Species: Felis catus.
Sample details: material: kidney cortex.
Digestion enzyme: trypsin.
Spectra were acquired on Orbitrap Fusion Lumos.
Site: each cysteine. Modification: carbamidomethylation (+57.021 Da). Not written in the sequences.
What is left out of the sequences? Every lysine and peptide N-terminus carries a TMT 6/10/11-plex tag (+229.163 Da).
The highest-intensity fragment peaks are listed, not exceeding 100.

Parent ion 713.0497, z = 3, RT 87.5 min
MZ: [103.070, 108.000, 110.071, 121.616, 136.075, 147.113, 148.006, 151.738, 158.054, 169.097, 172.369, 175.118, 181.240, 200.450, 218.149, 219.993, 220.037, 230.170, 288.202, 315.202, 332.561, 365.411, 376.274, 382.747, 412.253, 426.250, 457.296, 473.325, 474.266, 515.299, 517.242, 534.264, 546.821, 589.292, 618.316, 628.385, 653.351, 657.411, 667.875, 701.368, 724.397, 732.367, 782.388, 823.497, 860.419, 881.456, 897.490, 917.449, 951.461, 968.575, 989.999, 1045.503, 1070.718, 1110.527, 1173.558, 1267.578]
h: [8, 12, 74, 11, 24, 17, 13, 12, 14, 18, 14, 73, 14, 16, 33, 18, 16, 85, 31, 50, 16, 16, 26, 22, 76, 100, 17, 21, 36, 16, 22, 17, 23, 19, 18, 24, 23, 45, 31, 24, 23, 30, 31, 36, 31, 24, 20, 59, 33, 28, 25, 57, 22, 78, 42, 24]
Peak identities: y1 +R 175.12, y4 +PFD 534.26, y6 +PT 732.37, y8 +GA 860.42, y9 +G 917.45, y10 +Q 1045.50, y11 +Q 1173.56, b4 657.41, b6++ +GH 426.25, b8++ +LQ 546.82, b11++ +QGG 667.88, y4-NH3 517.24, imm(H) 110.07, whole tag 230.17
Best candidate: TNVLGHLQQGGAPTPFDR
Estimated confidence: firm, 99%
PTMs: only the fixed ones
Chemical formula: C91[13C]4H150N27[15N]O28
Theoretical neutral mass: 2136.1279 Da
Cleavages seen: 10 of 17
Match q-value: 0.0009
From protein: ATP-dependent 6-phosphofructokinase (PFKL, A0ABI7XWV2)
Organism: Felis catus
Order not shown by the fragments: T1-L4, G5-H6, P13-T14, P15-D17